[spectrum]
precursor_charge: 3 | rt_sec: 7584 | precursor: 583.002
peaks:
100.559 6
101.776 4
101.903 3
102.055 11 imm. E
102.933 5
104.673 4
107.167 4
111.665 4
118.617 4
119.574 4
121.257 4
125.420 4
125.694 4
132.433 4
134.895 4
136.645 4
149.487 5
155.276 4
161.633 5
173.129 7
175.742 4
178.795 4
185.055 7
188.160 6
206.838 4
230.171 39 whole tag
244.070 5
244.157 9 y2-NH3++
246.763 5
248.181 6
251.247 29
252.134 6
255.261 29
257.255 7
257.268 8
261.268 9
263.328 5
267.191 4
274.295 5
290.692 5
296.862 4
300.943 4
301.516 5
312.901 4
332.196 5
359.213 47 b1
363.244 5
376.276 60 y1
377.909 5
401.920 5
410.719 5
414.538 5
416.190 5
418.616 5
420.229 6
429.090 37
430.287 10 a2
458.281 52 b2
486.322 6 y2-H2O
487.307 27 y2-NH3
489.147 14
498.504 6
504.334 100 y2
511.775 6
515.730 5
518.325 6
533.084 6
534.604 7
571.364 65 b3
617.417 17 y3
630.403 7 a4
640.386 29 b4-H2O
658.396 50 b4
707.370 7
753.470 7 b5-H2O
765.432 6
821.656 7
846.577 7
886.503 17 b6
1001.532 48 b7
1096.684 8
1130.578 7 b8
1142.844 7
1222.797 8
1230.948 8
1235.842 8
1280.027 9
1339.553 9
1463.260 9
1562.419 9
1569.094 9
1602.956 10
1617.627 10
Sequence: (tmt)-EVLSLDDEIQK(tmt) - 0.99
PTMs: a TMT 6/10/11-plex tag on the N-terminus and a TMT 6/10/11-plex tag on K11
Molecular formula: C71[13C]8H133N15[15N]2O26
Calculated monoisotopic mass: 1745.9817 Da
Intensity explained: 54%
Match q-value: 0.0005
From protein: glutamine--fructose-6-phosphate transaminase (isomerizing) (A0A3Q2FRW6)
Residues: 520-530
Neutral mass: 1745.984 Da
Order taken from the database: L5-D6

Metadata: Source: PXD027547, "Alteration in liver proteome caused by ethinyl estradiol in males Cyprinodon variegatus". Sample: Cyprinodon variegatus. The sample: run type: fraction series; material: liver; sex: male; TMT mix: 5 ethinyl estradiol 100 ng/L pools and 5 solvent control (DMSO) pools; time: 7 days exposure. Proteins were cut into peptides with trypsin. The instrument used was LTQ Orbitrap Elite.